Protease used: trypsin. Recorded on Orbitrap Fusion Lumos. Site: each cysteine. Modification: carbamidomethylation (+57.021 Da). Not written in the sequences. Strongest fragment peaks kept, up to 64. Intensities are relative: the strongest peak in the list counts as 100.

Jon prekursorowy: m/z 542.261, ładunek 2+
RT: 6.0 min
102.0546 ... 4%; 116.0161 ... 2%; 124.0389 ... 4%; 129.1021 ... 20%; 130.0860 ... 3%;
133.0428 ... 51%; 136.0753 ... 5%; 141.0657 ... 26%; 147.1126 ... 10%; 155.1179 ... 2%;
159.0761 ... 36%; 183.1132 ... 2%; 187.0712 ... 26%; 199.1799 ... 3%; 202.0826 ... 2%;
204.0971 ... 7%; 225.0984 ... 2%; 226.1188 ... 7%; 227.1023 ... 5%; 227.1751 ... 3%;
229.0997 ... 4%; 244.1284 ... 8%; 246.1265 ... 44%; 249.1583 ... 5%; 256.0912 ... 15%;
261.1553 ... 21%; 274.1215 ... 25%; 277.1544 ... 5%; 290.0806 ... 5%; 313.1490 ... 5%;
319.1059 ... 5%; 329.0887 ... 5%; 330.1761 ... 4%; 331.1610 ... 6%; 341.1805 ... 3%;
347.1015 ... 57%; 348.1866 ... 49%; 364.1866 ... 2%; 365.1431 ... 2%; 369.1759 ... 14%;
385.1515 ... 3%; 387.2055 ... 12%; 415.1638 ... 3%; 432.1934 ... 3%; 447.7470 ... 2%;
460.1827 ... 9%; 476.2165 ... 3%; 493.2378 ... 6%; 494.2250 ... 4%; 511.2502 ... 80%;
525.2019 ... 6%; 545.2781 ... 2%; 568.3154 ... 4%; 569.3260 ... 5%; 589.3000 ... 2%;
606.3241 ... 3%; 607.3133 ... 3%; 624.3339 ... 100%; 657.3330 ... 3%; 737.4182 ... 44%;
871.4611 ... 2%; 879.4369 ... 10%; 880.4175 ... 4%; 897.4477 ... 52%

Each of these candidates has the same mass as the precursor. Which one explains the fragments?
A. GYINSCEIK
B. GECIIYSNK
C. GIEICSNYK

Candidate B. Matched fragment ions of the b and y series: 1 for A, 10 for B and 2 for C.

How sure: 0.99
Ion assignments: immonium E (102.05) | y1-H2O (129.10) | y1-NH3 (130.09) | immonium C(cam) (133.04) | immonium Y (136.08) | y1 (147.11) | a2 (159.08) | b2 (187.07) | internal II-CO (199.18) | internal SN (202.08) | internal II (227.18) | y2-NH3 (244.13) | internal CI-CO (246.13) | internal IY-CO (249.16) | y2 (261.16) | internal CI (274.12) | internal IY (277.15) | internal EC (290.08) | a3 (319.11) | b3-H2O (329.09) | y3-H2O (330.18) | y3-NH3 (331.16) | b3 (347.10) | y3 (348.19) | internal IYS (364.19) | internal YSN (365.14) | internal CII (387.21) | a4 (432.19) | b4 (460.18) | y4-H2O (493.24) | y4-NH3 (494.23) | y4 (511.25) | y5-H2O (606.32) | y5-NH3 (607.31) | y5 (624.33) | y6 (737.42) | y7-H2O (879.44) | y7-NH3 (880.42) | y7 (897.45)